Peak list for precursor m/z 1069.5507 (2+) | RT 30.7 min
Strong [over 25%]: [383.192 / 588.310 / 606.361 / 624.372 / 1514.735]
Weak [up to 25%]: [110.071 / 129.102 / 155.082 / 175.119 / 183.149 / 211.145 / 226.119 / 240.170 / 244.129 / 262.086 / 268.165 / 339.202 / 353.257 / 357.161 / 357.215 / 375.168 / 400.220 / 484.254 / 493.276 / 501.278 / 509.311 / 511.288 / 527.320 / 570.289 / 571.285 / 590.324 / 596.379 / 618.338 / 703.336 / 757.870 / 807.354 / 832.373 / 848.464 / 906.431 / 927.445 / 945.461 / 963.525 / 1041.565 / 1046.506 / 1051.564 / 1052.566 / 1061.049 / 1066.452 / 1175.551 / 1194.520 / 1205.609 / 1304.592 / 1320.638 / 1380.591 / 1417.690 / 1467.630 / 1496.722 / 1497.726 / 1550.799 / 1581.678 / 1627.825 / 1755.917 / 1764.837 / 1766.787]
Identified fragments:
| m/z | ion |
|---|---|
| 175.119 | y1 |
| 501.278 | y4 |
| 588.310 | y5 |
| 703.336 | y6 |
| 832.373 | y7 |
| 945.461 | y8 |
| 1046.506 | y9 |
| 1175.551 | y10 |
| 1304.592 | y11 |
| 1417.690 | y12 |
| 1514.735 | y13 |
| 757.870 | y13²⁺ |
| 1627.825 | y14 |
| 1755.917 | y15 |
| 155.082 | b2 |
| 268.165 | b3 |
| 383.192 | b4 |
| 511.288 | b5 |
| 624.372 | b6 |
| 1550.799 | b14 |
| 484.254 | y4-NH3 |
| 571.285 | y5-NH3 |
| 927.445 | y8-H2O |
| 1496.722 | y13-H2O |
| 493.276 | b5-H2O |
| 606.361 | b6-H2O |
| 240.170 | a3 |
| 596.379 | a6 |
| 1061.049 | parent-NH3²⁺ |
| 183.149 | internal-LP-CO |
| 211.145 | internal-LP |
| 226.119 | internal-PQ |
| 244.129 | internal-DK |
| 357.215 | internal-IDK |
| 1497.726 | y13-H2O isotope |
Candidate: PGIDKLPIEETLEDSPQTR
Assignment confidence: 99%
Chemical formula: C92H152N24O34 | Monoisotopic mass: 2137.0903 Da | Explained intensity: 81% | Bonds covered: 15 of 18 | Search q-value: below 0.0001 | Taxon: Homo sapiens | Measured neutral mass: 2137.087 Da | Order not shown by the fragments: P1-G2, P16-T18

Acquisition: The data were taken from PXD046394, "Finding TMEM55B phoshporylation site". Sample species: Homo sapiens. Sample conditions: strain: U2OS; material: cells; genotype: TMEM55B wild type-GFP expression (adenovirus); treatment: sodium arsenite; dose: 300 µM; time: 2 h; extract: GFP pull-down, gel band, chymotrypsin digest. The fragmentation method was HCD, and the measurements were made on Orbitrap Fusion Lumos.